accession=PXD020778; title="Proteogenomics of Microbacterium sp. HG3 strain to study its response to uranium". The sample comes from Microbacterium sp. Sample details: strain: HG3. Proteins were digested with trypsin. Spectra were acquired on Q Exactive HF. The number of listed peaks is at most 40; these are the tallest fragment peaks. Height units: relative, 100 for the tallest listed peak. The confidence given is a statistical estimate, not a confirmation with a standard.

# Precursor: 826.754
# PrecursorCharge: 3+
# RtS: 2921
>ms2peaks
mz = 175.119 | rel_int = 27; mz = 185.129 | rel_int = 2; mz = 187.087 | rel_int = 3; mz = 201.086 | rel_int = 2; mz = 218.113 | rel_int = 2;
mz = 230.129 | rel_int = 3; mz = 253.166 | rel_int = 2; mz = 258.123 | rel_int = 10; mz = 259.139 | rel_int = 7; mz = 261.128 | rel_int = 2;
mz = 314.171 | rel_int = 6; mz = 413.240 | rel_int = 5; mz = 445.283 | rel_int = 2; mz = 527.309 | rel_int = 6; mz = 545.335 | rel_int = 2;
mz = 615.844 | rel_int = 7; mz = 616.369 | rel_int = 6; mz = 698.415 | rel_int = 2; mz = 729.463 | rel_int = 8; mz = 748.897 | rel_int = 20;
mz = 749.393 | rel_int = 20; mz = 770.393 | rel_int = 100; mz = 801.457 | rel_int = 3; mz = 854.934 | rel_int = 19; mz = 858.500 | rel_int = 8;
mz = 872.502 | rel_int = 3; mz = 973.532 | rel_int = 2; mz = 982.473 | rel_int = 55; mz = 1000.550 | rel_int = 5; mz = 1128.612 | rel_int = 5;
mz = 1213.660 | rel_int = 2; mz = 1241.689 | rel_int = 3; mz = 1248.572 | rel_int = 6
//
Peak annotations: 175.119 = y1, 185.129 = int. LA, 230.129 = a2, 258.123 = b2, 259.139 = y2-NH3, 314.171 = int. ELA, 527.309 = b4, 545.335 = y5, 615.844 = y11++, 729.463 = y7, 748.897 = y13++, 749.393 = y13++ 13C, 770.393 = b6, 854.934 = y15++, 858.500 = y8, 973.532 = y9, 982.473 = b8, 1213.660 = y11-NH3, 1248.572 = b10
Proposed sequence: AWLRQDPDHETRDELAGVITR
Est. probability: 99%
Alternatives: none
Modified residues: none
Molecular formula: C106H168N34O35
Share of listed intensity explained: 88%
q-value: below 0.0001